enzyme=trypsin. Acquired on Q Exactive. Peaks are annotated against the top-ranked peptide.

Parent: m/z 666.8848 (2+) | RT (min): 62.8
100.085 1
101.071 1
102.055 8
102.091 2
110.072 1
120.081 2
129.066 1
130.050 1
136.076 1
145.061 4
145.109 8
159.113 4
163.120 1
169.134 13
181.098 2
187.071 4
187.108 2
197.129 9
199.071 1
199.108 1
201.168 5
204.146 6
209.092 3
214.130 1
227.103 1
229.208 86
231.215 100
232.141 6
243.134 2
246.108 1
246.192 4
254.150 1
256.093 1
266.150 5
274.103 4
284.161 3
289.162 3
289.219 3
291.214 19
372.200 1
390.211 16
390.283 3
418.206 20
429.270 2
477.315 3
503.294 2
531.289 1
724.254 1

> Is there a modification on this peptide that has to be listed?
Yes. The peptide carries the following: an iTRAQ 4-plex tag on the N-terminus and an iTRAQ 4-plex tag on K10.

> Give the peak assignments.
y1 +K[iTRAQ4plex] = 291.214 | y2 +V = 390.283 | y3 +S = 477.315 | b1 +[iTRAQ4plex]-S = 232.141 | b2 +G = 289.162 | b3 +E = 418.206 | b4 +I = 531.289 | a1 = 204.146 | a3 = 390.211 | a4 = 503.294 | int PVS-H2O = 266.150 | int PVS = 284.161 | immonium E = 102.055 | tag ion = 145.109

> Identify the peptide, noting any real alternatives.
[iTRAQ4plex]-SGEIEPVSVK[iTRAQ4plex]
Probability: 99%

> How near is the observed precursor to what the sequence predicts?
Compared with the calculated m/z (666.8843), the error amounts to +0.8 ppm.

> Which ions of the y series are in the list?
y1, y2 and y3.

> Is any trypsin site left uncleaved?
Zero missed sites.